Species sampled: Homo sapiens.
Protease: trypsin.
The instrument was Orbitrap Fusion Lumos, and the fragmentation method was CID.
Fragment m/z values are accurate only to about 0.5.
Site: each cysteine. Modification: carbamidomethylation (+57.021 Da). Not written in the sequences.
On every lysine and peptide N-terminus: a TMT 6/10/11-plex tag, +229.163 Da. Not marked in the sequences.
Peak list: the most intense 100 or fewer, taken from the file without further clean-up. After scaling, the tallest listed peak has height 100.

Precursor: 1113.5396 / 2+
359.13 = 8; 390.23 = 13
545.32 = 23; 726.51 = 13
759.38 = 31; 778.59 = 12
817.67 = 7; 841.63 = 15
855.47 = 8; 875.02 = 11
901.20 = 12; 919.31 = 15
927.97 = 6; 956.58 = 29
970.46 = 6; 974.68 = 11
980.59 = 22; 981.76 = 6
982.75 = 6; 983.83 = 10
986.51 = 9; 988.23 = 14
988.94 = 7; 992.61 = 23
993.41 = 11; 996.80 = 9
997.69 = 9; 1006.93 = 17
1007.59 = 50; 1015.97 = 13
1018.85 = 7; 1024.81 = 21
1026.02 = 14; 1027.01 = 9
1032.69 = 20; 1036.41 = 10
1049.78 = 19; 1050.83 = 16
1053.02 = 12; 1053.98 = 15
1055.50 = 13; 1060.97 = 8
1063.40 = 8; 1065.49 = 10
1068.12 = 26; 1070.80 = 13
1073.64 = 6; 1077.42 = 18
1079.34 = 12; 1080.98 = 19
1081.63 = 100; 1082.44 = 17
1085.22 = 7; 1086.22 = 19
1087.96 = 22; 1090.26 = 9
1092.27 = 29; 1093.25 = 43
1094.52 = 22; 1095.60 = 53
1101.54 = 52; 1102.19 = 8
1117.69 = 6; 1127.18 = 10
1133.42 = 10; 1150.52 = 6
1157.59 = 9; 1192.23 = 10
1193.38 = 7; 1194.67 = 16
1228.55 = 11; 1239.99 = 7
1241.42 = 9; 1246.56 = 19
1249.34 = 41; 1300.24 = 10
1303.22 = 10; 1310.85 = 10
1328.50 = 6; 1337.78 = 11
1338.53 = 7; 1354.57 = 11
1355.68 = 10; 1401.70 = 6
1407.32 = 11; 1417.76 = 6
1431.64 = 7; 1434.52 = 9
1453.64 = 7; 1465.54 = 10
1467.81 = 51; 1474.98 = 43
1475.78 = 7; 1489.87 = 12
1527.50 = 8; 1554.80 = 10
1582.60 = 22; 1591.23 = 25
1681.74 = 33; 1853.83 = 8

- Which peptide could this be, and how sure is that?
  #1 EADVDCLTLGQYMQPTR (0.99)

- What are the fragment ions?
  b1 at 359.13; b3 at 545.32; b5 at 759.38; y14²⁺ at 841.63; b6 at 919.31; y8 at 980.59; y8 13C at 981.76; b7 at 1032.69; y9 at 1093.25; b8 at 1133.42; y10 at 1194.67; b9-H2O at 1228.55; b9 at 1246.56; b11 at 1431.64; y12 at 1467.81; y13 at 1582.60; y14 at 1681.74; b14 at 1853.83

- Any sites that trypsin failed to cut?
  No, none.

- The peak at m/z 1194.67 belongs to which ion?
  Peak at m/z 1194.67, assigned y10: the last 10 residues (TLGQYMQPTR), charge 1+.

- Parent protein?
  Lipoyl synthase, mitochondrial (LIAS, O43766), residues 298 to 314.